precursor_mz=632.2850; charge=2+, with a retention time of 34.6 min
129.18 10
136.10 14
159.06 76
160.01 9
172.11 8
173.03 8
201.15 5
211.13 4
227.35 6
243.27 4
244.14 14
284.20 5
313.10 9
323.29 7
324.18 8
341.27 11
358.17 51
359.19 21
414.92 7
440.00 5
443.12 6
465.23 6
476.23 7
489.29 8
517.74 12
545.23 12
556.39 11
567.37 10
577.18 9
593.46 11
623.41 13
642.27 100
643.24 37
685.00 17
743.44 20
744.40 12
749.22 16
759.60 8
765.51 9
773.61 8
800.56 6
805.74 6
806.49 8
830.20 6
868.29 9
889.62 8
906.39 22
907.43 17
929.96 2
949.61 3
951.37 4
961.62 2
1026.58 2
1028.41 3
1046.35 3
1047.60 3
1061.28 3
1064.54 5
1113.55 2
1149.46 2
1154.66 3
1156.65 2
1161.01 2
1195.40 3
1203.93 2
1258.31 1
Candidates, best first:
1. NGWYTPPKEDG (0.99)
Modified residues: none; Monoisotopic mass: 1262.5568 Da; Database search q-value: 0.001; Measured neutral mass: 1262.555 Da; Stretches of unproven order: P7-G11
Explained peaks: 545.23 y5; 642.27 y6 +P; 743.44 y7 +T; 906.39 y8 +Y; 1149.46 y10 +GW; 172.11 b2 +NG; 358.17 b3 +W; 173.03 y2-H2O; 623.41 parent-H2O^2; 136.10 immonium Y; 159.06 immonium W; 643.24 y6+i; 744.40 y7+i

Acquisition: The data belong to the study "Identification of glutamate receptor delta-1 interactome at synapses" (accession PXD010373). Taxon: Mus musculus. Experimental condition: strain: Swiss; material: brain synaptic membrane fraction; time: postnatal day 15; extract: immunoprecipitation, on-bead tryptic digest. Proteolysis was carried out with trypsin. Recorded with HCD fragmentation (instrument: Orbitrap Fusion Lumos). Fragment tolerance: 0.5 m/z.